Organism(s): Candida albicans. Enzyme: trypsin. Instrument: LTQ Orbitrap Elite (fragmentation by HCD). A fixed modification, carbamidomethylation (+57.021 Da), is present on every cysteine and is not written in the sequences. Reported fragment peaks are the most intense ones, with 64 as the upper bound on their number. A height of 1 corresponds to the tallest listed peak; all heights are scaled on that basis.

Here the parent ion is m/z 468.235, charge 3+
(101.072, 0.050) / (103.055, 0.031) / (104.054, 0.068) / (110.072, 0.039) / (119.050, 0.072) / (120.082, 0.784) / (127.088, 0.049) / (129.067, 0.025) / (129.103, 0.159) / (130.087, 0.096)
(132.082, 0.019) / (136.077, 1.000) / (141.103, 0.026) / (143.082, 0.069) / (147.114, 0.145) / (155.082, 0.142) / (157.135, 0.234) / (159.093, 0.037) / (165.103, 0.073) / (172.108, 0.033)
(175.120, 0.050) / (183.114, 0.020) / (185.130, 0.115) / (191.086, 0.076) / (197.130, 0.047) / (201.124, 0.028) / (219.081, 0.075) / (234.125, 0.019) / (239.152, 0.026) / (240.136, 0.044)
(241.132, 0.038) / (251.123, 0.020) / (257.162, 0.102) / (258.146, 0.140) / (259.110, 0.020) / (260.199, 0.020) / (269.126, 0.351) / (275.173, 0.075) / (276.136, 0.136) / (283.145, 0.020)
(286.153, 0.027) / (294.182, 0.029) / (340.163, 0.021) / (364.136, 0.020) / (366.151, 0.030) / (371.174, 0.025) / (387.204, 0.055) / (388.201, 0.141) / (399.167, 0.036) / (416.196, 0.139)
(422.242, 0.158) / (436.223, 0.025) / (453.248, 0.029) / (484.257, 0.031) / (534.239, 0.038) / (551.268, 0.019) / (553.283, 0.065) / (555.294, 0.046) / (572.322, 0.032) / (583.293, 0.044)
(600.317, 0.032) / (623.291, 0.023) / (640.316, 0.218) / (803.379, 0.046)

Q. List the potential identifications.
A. LAPGNFYSMFQK
Confidence in the match: very high, 99%
Not ruled out: -

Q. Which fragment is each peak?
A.
101.072: imm. Q
104.054: imm. M
120.082: imm. F
127.088: int PG-CO
129.103: y1-H2O
130.087: y1-NH3
136.077: imm. Y
147.114: y1
155.082: int PG
157.135: a2
185.130: b2
191.086: int SM-CO
219.081: int SM
257.162: y2-H2O
258.146: y2-NH3
269.126: int PGN
275.173: y2
276.136: int FQ
340.163: int APGN
366.151: int SMF
416.196: int PGNF
422.242: y3
436.223: b5-NH3
453.248: b5
553.283: y4
572.322: a6
583.293: b6-NH3
600.317: b6
623.291: y5-NH3
640.316: y5
803.379: y6

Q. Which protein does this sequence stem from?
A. Gcf1p (GCF1, Q59QB8), residues 110 to 121.

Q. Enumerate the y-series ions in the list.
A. y1, y2, y3, y4, y5 and y6.

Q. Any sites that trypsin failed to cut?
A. Count: 0.